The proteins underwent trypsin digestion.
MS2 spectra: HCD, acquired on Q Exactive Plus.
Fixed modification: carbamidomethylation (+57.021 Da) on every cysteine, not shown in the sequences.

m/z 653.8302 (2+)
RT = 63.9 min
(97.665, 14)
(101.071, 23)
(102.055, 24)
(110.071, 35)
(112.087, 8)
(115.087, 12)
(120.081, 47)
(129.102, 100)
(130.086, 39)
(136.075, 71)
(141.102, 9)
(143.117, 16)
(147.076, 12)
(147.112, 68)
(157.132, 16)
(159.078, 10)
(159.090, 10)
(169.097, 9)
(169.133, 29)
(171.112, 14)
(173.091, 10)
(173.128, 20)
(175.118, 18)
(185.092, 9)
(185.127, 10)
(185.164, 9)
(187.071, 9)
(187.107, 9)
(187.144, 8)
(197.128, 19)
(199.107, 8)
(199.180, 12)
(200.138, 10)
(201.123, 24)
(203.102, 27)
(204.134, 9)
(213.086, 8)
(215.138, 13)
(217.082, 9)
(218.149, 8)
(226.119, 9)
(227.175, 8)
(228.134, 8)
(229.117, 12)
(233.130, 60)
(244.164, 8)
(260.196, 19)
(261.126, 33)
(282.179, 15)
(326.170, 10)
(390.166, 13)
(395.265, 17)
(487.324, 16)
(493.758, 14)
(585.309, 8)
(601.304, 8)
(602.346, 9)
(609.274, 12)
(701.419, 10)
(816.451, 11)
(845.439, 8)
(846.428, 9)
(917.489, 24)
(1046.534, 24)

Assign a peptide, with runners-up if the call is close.
M[+15.9949]LETDVDGAVIK - 0.99

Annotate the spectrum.
m/z 102.06: Imm-E
m/z 129.10: y1-H2O
m/z 130.09: y1-NH3
m/z 147.11: y1
m/z 197.13: b2-CH4SO
m/z 228.13: int GAV
m/z 233.13: a2
m/z 260.20: y2
m/z 261.13: b2
m/z 326.17: b3-CH4SO
m/z 390.17: b3
m/z 487.32: y5
m/z 602.35: y6
m/z 701.42: y7
m/z 816.45: y8
m/z 917.49: y9
m/z 1046.53: y10

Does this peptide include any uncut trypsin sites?
Count: 0.

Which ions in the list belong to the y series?
y1, y2, y5, y6, y7, y8, y9 and y10.

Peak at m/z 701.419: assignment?
That's y7 at m/z 701.419, in other words the last 7 residues (VDGAVIK), charge 1+.